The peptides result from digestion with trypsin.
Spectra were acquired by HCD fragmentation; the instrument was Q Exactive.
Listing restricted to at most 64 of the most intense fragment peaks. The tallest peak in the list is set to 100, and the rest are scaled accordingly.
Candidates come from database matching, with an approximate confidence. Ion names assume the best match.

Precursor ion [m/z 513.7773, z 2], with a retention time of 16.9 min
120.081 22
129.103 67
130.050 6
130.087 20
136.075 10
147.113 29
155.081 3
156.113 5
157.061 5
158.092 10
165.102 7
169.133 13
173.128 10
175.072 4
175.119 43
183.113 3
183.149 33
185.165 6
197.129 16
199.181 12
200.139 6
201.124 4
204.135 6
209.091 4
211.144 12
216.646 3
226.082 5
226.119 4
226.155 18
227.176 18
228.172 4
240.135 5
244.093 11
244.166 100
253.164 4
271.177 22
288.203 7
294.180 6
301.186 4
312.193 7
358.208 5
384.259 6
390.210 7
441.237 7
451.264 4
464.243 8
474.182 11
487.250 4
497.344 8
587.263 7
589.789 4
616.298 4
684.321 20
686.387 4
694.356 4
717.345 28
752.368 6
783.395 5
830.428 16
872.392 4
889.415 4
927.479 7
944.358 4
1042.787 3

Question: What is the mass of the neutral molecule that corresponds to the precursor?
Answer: The calculation (m/z − 1.00728) × 2 returns 1025.540 Da.

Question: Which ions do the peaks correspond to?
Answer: 147.11 y_1 +K; 244.17 y_2 +P; 487.25 y_4 +QD; 616.30 y_5 +E; 717.35 y_6 +T; 830.43 y_7 +I; 927.48 y_8 +P; 464.24 y_8^2; 197.13 b_2 +VP; 783.40 b_7; 129.10 y_1-H2O; 130.09 y_1-NH3; 226.16 y_2-H2O; 169.13 a_2; 294.18 PIT-H2O internal; 312.19 PIT internal; 441.24 PITE internal; 474.18 TEQD internal; 684.32 PITEQD internal

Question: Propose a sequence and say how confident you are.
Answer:
1. VPITEQDPK (99%)